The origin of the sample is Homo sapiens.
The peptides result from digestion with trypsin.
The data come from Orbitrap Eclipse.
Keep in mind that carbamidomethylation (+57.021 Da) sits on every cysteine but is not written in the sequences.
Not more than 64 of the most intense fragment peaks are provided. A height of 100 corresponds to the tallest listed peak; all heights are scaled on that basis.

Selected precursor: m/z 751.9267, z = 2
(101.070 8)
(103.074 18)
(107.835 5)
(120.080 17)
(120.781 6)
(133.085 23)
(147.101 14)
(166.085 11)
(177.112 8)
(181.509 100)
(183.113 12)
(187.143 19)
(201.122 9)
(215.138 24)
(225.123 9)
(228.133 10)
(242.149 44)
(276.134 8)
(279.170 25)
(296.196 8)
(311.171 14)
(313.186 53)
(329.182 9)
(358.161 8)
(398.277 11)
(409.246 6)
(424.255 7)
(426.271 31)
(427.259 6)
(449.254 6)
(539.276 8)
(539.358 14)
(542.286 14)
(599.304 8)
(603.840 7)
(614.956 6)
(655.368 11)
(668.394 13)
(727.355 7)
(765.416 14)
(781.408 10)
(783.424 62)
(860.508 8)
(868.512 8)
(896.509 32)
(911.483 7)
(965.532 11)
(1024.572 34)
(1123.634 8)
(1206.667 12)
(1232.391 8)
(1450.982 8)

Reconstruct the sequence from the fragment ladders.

The 2+ precursor at m/z 751.9267 corresponds to a neutral mass of 1501.839 Da.

In the b series, reading runs from the N-terminus and begins at a proton (1.007):
b2 242.149: +241.142 = perhaps L/I + Q (order unknown)
b3 313.186: +71.037 = A
b4 426.271: +113.085 = L/I
b5 539.358: +113.087 = L/I
b6 668.394: +129.036 = E
b7 783.424: +115.030 = D
b8 896.509: +113.085 = L/I
b9 1024.572: +128.063 = Q
b10 1123.634: +99.062 = V
From: last b ion; to: whole peptide (MH+ - H2O); difference: 361.20 = an unread stretch

That gives [241.142 Da]ALLEDLQV[361.20 Da]; these steps do not settle the rest. I and L are not distinguished.

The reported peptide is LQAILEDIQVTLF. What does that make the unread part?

241.142: LQ, 241.143 by calculation
361.20: TLF, 361.200 by calculation
Its calculated mass is 1501.839 Da, and the precursor gives 1501.839.

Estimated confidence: firm, 99%
Fragment assignments: imm(Q) = 101.070 | imm(F) = 120.080 | y1 = 166.085 | int VT-H2O = 183.113 | int TL-CO = 187.143 | int VT = 201.122 | int TL = 215.138 | b2-NH3 = 225.123 | int QV = 228.133 | b2 = 242.149 | y2 = 279.170 | int QVT-H2O = 311.171 | b3 = 313.186 | int QVT = 329.182 | int LED = 358.161 | a4 = 398.277 | b4-NH3 = 409.246 | b4 = 426.271 | b5 = 539.358 | b6 = 668.394 | b7-H2O = 765.416 | b7 = 783.424 | a8 = 868.512 | b8 = 896.509 | b9 = 1024.572 | b10 = 1123.634 | b11-H2O = 1206.667